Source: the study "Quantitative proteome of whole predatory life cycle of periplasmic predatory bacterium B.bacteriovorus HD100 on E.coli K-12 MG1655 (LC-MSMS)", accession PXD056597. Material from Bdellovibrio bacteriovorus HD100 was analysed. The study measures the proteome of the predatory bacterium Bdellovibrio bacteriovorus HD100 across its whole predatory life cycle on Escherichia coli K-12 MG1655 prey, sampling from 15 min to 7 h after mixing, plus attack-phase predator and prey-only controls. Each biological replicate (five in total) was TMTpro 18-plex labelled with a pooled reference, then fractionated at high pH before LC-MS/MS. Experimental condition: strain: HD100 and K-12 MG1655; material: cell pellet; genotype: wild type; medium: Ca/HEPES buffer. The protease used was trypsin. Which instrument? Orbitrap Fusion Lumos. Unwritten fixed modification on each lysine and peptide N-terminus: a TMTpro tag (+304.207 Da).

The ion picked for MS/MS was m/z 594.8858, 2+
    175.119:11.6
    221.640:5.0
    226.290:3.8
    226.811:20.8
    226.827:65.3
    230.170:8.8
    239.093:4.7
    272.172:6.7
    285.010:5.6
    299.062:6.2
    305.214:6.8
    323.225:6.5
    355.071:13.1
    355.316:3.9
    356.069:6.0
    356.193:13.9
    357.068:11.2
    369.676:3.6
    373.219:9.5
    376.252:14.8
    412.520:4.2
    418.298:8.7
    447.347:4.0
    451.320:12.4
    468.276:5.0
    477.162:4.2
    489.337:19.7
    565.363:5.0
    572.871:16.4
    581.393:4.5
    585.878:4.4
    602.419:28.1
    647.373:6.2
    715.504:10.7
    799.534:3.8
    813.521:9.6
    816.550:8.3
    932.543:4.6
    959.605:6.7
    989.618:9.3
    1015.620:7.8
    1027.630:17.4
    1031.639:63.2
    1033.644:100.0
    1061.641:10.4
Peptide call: ALILTPTR
Assignment confidence: very high, 98%
PTMs: only the fixed ones
Theoretical neutral mass: 1187.7562 Da
Error: +0.7 ppm
Cleavages seen: 6 of 7
Precursor neutral mass: 1187.757 Da
What each peak is: b3 602.419, b2 489.337, b1 376.252, y3-NH3 356.193, y1 175.119, b4 715.504, y7 813.521, y3 373.219, b5 816.550, whole tag 305.214, precursor-H2O^2+ 585.878